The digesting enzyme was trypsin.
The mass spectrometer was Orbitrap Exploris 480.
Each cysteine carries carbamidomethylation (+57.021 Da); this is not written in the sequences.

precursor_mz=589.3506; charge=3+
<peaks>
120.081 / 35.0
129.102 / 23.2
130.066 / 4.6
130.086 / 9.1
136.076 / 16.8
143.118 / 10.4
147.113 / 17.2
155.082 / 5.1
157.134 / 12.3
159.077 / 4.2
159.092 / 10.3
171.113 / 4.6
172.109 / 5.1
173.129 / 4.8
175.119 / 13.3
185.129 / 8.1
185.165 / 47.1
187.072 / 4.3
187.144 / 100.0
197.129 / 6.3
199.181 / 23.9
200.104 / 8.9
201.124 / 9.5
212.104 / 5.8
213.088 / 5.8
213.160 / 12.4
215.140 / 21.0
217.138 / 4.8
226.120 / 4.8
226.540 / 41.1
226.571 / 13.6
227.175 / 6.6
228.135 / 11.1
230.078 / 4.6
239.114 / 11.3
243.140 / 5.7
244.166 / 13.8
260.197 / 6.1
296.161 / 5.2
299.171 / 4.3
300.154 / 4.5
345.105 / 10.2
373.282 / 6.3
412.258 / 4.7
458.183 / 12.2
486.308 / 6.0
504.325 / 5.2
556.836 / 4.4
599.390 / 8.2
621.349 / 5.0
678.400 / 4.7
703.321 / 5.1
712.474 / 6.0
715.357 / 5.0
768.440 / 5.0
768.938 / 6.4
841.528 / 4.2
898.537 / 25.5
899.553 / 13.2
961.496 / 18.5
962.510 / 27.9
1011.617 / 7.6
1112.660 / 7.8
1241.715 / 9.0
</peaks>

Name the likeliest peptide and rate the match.
IVQAIETLGEIINKPK
Match confidence: 0.99

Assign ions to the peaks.
ion	m/z
y1-H2O	129.102
y1-NH3	130.086
y1	147.113
a2	185.165
b2	213.160
y2	244.166
internal VQA	299.171
internal LGE	300.154
b4	412.258
y4	486.308
y10++	556.836
y5	599.390
y11++	621.349
y6	712.474
y14-H2O++	768.440
y14-NH3++	768.938
y7	841.528
y8	898.537
y9	1011.617
y10	1112.660
y11	1241.715

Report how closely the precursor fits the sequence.
The error is -2.8 ppm relative to the theoretical m/z of 589.3523.